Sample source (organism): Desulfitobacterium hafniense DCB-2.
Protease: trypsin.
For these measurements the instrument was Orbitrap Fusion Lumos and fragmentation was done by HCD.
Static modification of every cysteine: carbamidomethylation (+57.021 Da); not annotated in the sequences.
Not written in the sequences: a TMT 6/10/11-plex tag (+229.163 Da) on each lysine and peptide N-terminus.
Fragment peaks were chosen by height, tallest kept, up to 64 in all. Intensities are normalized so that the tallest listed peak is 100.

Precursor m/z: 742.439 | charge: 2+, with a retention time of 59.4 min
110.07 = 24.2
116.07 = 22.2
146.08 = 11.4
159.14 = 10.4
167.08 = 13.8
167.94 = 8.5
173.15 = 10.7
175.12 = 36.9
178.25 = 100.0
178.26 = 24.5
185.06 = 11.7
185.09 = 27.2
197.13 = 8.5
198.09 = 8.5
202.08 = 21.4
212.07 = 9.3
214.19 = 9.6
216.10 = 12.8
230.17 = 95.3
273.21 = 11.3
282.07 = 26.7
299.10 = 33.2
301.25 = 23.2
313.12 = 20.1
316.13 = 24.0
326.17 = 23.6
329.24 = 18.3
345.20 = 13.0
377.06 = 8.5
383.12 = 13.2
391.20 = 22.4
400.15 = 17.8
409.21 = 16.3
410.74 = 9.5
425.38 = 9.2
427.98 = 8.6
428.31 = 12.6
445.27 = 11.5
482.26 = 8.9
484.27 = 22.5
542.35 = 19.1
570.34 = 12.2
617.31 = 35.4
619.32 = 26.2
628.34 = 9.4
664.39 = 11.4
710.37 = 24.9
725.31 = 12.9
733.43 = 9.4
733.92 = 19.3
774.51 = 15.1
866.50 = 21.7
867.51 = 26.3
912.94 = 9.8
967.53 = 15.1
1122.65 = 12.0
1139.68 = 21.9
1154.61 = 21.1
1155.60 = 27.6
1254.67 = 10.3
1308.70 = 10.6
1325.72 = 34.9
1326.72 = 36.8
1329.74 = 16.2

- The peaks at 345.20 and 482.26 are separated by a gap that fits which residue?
  The observed gap, 137.06, agrees with the residue mass of histidine (H), 137.06.

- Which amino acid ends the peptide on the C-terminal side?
  That is arginine (R).

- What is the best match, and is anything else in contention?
  DHLDELKR
Confidence in the match: 95%

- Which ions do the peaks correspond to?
    175.12 y1
  774.51 y4
  445.27 y5++
  1139.68 y7
  570.34 y7++
  345.20 b1
  482.26 b2
  710.37 b4
  1122.65 y7-NH3
  733.43 parent-H2O++
  733.92 parent-NH3++
  110.07 H immonium
  230.17 whole tag

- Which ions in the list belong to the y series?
  y1, y4, y5 and y7.

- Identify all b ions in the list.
  b1, b2 and b4.